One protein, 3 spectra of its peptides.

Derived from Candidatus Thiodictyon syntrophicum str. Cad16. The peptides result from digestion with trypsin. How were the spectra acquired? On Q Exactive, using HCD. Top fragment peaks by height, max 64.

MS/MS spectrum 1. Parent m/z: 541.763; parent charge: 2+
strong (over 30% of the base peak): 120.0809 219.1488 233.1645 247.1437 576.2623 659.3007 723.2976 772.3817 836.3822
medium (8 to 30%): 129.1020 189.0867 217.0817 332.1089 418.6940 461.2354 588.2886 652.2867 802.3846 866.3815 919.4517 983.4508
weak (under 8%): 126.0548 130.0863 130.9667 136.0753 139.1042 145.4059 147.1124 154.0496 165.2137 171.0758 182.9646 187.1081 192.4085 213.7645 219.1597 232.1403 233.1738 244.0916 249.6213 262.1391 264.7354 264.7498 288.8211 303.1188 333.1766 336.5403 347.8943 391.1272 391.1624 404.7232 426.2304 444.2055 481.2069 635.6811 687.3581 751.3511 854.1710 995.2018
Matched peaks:
147.1124	y1
262.1391	y2
333.1766	y3
461.2354	y4
576.2623	y5
723.2976	y6
836.3822	y7
418.6940	y7++
983.4508	y8
247.1437	b2
129.1020	y1-H2O
130.0863	y1-NH3
444.2055	y4-NH3
659.3007	y6-CH4SO
772.3817	y7-CH4SO
919.4517	y8-CH4SO
219.1488	a2
244.0916	internal DQ
391.1272	internal M[+15.9949]DQ
120.0809	Imm-F
Sequence: VFIM[+15.9949]DQADK (prob. 99%)

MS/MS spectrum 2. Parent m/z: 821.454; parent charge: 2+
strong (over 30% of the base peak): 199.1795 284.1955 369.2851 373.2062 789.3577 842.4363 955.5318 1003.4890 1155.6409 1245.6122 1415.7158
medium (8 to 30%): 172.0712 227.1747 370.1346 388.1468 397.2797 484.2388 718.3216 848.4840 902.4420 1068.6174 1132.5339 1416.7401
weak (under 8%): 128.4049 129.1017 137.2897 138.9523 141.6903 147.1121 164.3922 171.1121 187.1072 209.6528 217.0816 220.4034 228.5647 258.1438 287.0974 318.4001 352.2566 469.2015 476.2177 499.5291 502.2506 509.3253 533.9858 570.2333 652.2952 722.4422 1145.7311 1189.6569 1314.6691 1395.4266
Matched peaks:
147.1121	y1
373.2062	y3
502.2506	y4
718.3216	y6
789.3577	y7
902.4420	y8
1003.4890	y9
1132.5339	y10
1245.6122	y11
1415.7158	y13
227.1747	b2
284.1955	b3
397.2797	b4
129.1017	y1-H2O
258.1438	y2-H2O
484.2388	y4-H2O
722.4422	b7-H2O
199.1795	a2
369.2851	a4
171.1121	internal LG
217.0816	internal TD
Sequence: ILGLLETLATDEPEK (prob. 99%)
Probable co-eluting peptide: NGDTVSLIGFGTFSVK (2+), giving b2 172.0712, b3 287.0974, b4 388.1468, y8 842.4363, y11 1155.6409

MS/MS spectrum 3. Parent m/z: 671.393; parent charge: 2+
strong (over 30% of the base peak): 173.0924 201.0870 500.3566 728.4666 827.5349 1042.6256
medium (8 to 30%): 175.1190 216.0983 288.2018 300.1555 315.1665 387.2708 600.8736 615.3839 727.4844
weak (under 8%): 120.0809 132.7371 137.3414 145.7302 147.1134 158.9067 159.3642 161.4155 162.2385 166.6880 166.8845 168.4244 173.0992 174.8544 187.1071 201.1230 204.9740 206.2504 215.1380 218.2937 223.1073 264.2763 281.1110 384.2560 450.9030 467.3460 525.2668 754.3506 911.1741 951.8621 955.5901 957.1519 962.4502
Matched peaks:
175.1190	y1
288.2018	y2
387.2708	y3
500.3566	y4
615.3839	y5
728.4666	y6
827.5349	y7
955.5901	y8
1042.6256	y9
201.0870	b2
300.1555	b3
173.0924	a2
187.1071	internal VS
216.0983	internal SQ
315.1665	internal VSQ
Sequence: AEVSQVLDLVIR (prob. 99%)

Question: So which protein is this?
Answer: Chaperone protein HtpG (htpG, A0A2K8U5H4).

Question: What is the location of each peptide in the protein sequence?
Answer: AEVSQVLDLVIR (14-25), VFIMDQADK (321-329), ILGLLETLATDEPEK (373-387).

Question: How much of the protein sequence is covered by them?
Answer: 6% of the sequence (36 out of 653 residues).